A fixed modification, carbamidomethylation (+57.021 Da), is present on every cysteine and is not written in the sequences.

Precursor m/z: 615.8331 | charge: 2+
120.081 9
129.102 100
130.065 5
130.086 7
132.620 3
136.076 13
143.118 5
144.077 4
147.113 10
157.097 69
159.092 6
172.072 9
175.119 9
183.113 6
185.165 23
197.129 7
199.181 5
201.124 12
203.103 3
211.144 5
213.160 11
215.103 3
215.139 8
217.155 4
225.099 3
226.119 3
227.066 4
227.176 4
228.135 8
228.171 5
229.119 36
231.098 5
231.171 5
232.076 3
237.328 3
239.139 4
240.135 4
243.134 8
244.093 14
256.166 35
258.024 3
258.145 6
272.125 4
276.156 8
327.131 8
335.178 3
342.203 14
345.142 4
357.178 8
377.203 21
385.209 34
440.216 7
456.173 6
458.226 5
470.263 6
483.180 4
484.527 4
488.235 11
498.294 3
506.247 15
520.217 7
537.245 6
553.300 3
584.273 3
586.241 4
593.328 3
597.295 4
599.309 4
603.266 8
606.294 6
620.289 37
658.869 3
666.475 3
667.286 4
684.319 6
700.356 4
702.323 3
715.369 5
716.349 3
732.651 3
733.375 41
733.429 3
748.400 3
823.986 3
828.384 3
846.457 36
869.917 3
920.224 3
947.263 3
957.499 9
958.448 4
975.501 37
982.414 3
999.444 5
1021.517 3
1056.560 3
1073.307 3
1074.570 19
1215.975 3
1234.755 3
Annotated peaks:
- y1, 147.113
- y2, 276.156
- y3, 377.203
- y4, 506.247
- y5, 620.289
- y6, 733.375
- y7, 846.457
- y8, 975.501
- y9, 1074.570
- b1, 157.097
- b2, 256.166
- b3, 385.209
- b4, 498.294
- y1-NH3, 130.086
- y2-H2O, 258.145
- y4-H2O, 488.235
- y5-NH3, 603.266
- y6-H2O, 715.369
- y6-NH3, 716.349
- y8-H2O, 957.499
- y9-H2O, 1056.560
- a1, 129.102
- a2, 228.171
- int(LL-CO), 199.181
- int(VE-CO), 201.124
- int(ET-CO), 203.103
- int(EL-CO), 215.139
- int(LL), 227.176
- int(LN), 228.135
- int(VE), 229.119
- int(ET), 231.098
- int(EL), 243.134
- int(NE), 244.093
- int(NET-H2O), 327.131
- int(VEL), 342.203
- int(NET), 345.142
- int(LNE), 357.178
- int(LNET), 458.226
- int(ELLN), 470.263
Ranked matches: {"(carb)-IVELLNETEK": "high"}
PTMs: carbamylation on the N-terminus; Elemental formula: C53H91N13O20; Calculated monoisotopic mass: 1229.6503 Da; Error: +1.1 ppm; Intensity explained: 70%; Cleavages seen: 9 of 9; Source protein: A-kinase anchor protein 9 (AKAP9, Q99996); Neutral mass: 1229.652 Da

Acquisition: Derived from Homo sapiens. Sample conditions: clinical group: histologically normal; time: adult; material: monocytes; extract: basic reversed-phase peptide fractionation; method: basic reversed-phase fractionation, LTQ Orbitrap Elite; fraction: 12. Peptides were generated by digestion with trypsin. Fragmentation mode: HCD.